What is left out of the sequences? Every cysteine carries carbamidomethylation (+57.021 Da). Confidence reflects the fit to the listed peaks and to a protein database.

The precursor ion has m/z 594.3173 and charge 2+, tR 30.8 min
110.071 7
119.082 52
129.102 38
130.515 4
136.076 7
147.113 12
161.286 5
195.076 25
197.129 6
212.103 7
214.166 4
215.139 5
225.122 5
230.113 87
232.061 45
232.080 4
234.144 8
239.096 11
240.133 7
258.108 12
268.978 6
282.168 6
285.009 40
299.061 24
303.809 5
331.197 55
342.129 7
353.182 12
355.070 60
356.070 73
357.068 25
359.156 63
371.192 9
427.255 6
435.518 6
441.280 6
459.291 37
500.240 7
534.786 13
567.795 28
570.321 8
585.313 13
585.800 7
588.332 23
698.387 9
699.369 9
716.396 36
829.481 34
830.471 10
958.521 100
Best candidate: TQELQEKPSK (prob. 0.99)
Modifications: none
Molecular formula: C50H86N14O19
Calculated mass: 1186.6194 Da
Mass error: +0.6 ppm
Share of listed intensity explained: 55%
Protein: Alpha-N-acetylneuraminate alpha-2,8-sialyltransferase ST8SIA3 (ST8SIA3, O43173)
Location: 80-89
Protein's organism: Homo sapiens
Measured neutral mass: 1186.620 Da
Labelled peaks: 958.521 y8; 230.113 b2; 359.156 b3; 331.197 y3; 129.102 y1-H2O; 459.291 y4; 716.396 y6; 829.481 y7; 588.332 y5; 585.313 precursor-H2O++; 534.786 y9-H2O++; 147.113 y1; 353.182 int(QEL-H2O); 258.108 int(QE); 698.387 y6-H2O; 371.192 int(QEL); 699.369 y6-NH3; 570.321 y5-H2O; 234.144 y2; 585.800 precursor-NH3++; 342.129 b3-NH3; 212.103 b2-H2O; 441.280 y4-H2O

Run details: Origin (species): Homo sapiens. The fragments were produced by HCD.